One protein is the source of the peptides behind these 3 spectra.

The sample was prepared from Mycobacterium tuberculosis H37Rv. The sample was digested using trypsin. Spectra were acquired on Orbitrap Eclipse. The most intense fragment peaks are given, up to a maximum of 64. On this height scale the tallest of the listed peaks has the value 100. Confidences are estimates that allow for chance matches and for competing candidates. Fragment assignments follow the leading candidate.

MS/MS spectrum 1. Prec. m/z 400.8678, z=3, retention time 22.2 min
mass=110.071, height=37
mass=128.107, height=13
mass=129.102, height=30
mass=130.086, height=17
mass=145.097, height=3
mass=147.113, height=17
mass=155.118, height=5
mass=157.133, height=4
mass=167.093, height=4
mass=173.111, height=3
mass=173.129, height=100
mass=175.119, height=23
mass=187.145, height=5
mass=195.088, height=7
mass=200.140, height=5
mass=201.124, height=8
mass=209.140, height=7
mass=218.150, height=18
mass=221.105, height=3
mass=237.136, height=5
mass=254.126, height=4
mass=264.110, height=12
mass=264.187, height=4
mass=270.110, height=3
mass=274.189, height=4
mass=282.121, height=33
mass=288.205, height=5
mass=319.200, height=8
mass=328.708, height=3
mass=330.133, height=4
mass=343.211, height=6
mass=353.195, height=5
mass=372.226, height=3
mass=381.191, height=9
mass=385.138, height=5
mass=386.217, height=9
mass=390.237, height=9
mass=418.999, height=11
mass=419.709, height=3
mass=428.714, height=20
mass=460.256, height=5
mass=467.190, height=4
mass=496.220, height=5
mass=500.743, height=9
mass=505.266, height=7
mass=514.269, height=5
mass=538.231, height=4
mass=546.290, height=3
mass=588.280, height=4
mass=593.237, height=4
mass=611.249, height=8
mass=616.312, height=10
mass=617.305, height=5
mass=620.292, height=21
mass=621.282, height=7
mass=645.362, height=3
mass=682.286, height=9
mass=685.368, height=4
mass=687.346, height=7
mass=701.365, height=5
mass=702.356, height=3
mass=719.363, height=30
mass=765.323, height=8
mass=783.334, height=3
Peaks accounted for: 110.071 -> imm H, 129.102 -> y1-H2O, 130.086 -> y1-NH3, 147.113 -> y1, 167.093 -> internal GH-CO, 173.129 -> a2, 195.088 -> internal GH, 200.140 -> y2-H2O, 201.124 -> b2, 209.140 -> internal HV-CO, 218.150 -> y2, 237.136 -> internal HV, 264.110 -> internal SGH-H2O, 282.121 -> internal SGH, 319.200 -> y3, 330.133 -> internal VDD, 372.226 -> y4-H2O, 381.191 -> internal VSGH, 390.237 -> y4, 419.709 -> y8-H2O 2+, 428.714 -> y8 2+, 467.190 -> internal HVDD, 500.743 -> y10 2+, 505.266 -> y5, 620.292 -> y6, 719.363 -> y7
Top candidate: TVSGHVDDATAK
P(correct): 99%

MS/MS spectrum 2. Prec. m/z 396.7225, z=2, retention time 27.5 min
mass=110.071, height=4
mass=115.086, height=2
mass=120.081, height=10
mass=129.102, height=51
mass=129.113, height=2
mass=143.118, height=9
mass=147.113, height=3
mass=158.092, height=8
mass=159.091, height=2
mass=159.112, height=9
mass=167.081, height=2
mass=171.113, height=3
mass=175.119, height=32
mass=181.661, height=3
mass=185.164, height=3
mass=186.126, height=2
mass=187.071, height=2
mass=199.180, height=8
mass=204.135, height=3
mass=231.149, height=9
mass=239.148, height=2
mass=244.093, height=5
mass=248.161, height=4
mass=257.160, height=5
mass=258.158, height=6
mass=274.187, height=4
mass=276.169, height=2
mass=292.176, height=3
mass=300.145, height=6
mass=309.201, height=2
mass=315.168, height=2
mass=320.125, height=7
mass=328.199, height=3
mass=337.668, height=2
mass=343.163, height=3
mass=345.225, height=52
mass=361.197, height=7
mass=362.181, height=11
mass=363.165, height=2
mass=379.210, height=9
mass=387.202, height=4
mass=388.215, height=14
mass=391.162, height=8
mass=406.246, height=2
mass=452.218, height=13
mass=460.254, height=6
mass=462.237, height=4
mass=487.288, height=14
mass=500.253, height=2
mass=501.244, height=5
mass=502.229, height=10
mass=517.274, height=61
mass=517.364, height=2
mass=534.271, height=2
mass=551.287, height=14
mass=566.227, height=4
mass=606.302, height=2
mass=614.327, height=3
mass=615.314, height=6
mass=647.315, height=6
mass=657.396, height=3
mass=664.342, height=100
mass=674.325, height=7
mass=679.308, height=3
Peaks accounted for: 120.081 -> imm F, 129.113 -> imm R, 143.118 -> internal AV-CO, 158.092 -> y1-NH3, 171.113 -> internal AV, 175.119 -> y1, 187.071 -> internal DA, 244.093 -> internal GDA, 257.160 -> y2-NH3, 258.158 -> b2-H2O, 274.187 -> y2, 276.169 -> b2, 320.125 -> internal FGD, 328.199 -> y3-NH3, 343.163 -> internal GDAV, 345.225 -> y3, 391.162 -> internal FGDA, 460.254 -> y4, 500.253 -> y5-NH3, 501.244 -> b5-H2O, 502.229 -> b5-NH3, 517.274 -> y5, 647.315 -> y6-NH3, 664.342 -> y6
Top candidate: KFGDAVR
P(correct): 99%

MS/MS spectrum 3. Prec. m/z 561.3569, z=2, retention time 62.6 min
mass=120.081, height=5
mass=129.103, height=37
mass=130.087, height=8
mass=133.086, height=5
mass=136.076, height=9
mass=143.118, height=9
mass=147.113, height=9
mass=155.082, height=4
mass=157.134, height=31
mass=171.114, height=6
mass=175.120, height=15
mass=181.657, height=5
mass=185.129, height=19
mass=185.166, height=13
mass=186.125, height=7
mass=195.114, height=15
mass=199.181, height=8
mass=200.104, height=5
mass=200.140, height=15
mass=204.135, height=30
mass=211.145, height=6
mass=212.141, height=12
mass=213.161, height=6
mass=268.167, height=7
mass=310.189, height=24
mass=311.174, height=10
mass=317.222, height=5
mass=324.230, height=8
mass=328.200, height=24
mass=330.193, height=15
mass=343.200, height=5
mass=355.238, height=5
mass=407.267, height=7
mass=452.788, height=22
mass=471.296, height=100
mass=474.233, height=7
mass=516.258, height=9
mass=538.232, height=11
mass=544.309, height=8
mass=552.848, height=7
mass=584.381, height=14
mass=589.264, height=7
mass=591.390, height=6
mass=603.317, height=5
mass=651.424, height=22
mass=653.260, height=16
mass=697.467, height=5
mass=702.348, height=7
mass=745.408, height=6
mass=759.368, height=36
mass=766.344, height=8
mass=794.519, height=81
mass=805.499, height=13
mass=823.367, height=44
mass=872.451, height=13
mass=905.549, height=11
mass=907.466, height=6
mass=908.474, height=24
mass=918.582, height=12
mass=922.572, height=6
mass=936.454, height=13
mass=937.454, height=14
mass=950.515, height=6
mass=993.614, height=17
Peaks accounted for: 129.103 -> y1-H2O, 130.087 -> y1-NH3, 143.118 -> internal GI-CO, 147.113 -> y1, 155.082 -> internal PG, 171.114 -> internal GI, 186.125 -> y2-H2O, 200.104 -> internal AQ, 200.140 -> b2, 204.135 -> y2, 211.145 -> internal PL, 268.167 -> internal LPG, 310.189 -> b3-H2O, 311.174 -> b3-NH3, 317.222 -> y3, 324.230 -> internal PLL, 328.200 -> b3, 471.296 -> y5, 552.848 -> precursor-NH3 2+, 584.381 -> y6, 591.390 -> internal PLLPGI, 651.424 -> b6, 697.467 -> y7, 794.519 -> y8, 805.499 -> b8, 905.549 -> y9-NH3, 918.582 -> b9, 922.572 -> y9, 993.614 -> y10
Top candidate: KAQPLLPGIGK
P(correct): 99%
Likely interfering peptide: ALIGLDSM(ox)ER (2+, m/z 560.79): 175.120 -> y1, 185.129 -> b2, 355.238 -> b4, 538.232 -> y4, 653.260 -> y5, 766.344 -> y6, 823.367 -> y7, 936.454 -> y8

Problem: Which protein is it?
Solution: Putative succinate-semialdehyde dehydrogenase [NADP(+)] 2 (gabD2, P9WNX7).

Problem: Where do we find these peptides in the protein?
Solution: KAQPLLPGIGK (130-140), KFGDAVR (307-313), TVSGHVDDATAK (338-349).

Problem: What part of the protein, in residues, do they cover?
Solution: Residue count: 30 covered of 518 total (6%).